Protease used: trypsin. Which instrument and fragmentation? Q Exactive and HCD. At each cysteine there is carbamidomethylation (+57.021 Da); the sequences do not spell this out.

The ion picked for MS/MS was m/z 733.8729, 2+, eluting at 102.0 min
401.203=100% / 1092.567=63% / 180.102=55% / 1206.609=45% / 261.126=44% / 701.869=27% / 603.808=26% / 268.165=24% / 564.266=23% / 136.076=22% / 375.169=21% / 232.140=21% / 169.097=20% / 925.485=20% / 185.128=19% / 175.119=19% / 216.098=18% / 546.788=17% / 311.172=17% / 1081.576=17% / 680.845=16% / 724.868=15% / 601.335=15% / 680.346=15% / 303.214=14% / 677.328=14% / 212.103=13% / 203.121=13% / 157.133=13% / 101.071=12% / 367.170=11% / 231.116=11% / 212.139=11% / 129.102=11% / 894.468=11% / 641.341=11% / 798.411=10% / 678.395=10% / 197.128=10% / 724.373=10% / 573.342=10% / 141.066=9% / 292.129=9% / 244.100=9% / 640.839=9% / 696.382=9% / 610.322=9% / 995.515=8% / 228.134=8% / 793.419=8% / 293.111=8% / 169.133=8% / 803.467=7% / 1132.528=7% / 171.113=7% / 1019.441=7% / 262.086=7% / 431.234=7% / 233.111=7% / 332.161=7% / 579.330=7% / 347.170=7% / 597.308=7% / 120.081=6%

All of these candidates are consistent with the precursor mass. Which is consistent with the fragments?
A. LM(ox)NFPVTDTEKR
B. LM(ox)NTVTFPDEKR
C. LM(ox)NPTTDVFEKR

The answer is LM(ox)NPTTDVFEKR, option C.

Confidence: 90%
Ion assignments: [(1092.567, "y9"), (1206.609, "y10"), (261.126, "b2"), (701.869, "parent-CH4SO++"), (603.808, "y10++"), (375.169, "b3"), (175.119, "y1"), (546.788, "y9++"), (311.172, "b3-CH4SO"), (724.868, "parent-H2O++"), (303.214, "y2"), (677.328, "y11++"), (894.468, "y7"), (678.395, "y5"), (197.128, "b2-CH4SO"), (610.322, "b6-CH4SO"), (995.515, "y8"), (793.419, "y6"), (579.330, "y4"), (120.081, "Imm-F")]